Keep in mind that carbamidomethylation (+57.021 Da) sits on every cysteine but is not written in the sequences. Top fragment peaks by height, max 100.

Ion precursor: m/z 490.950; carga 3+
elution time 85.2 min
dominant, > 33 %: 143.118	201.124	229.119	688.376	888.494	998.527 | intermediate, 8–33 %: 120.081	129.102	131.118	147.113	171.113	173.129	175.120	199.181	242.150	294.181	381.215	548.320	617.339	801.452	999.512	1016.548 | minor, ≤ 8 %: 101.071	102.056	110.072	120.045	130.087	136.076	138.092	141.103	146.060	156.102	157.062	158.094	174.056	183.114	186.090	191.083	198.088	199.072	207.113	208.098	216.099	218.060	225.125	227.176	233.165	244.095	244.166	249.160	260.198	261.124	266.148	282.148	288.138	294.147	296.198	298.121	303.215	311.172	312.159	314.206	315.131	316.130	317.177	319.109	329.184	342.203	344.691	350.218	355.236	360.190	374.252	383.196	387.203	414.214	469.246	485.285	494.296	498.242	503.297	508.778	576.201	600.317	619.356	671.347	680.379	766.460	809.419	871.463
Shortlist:
1. DLIIQSLANEAKR (0.99)
Molecular formula: C63H111N19O21
Theoretical neutral mass: 1469.8202 Da
Bond coverage: 11 of 12
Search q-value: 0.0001
Protein: Ribonuclease Y (rny, A0AA87NRX5)
Residues: 150-162
Ions assigned: {"a2+": 201.12, "y8+": 888.49, "y6+": 688.38, "b2+": 229.12, "y1+": 175.12, "y5+": 617.34, "int LI-CO": 199.18, "y7+": 801.45, "y9+": 1016.55, "int IQ": 242.15, "y3+": 374.25, "int IQS-H2O": 311.17, "immonium Q": 101.07, "y6-NH3+": 671.35, "int QS-H2O": 198.09, "b3+": 342.20, "y4+": 503.30, "immonium E": 102.06, "int LI": 227.18, "y6++": 344.69, "int QS": 216.10, "y8-NH3+": 871.46, "y9++": 508.78, "y1-NH3+": 158.09, "int IQS": 329.18, "y2+": 303.22, "int AN": 186.09, "int ANE": 315.13, "int NE": 244.10, "y4-H2O+": 485.29, "y5-NH3+": 600.32, "int IIQ": 355.24, "a3+": 314.21}

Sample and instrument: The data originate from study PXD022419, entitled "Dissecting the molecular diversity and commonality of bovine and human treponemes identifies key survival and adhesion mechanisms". Sample conditions: organism: Treponema sp. T19; material: cell pellet. Digestion was done with trypsin. MS used: Q Exactive.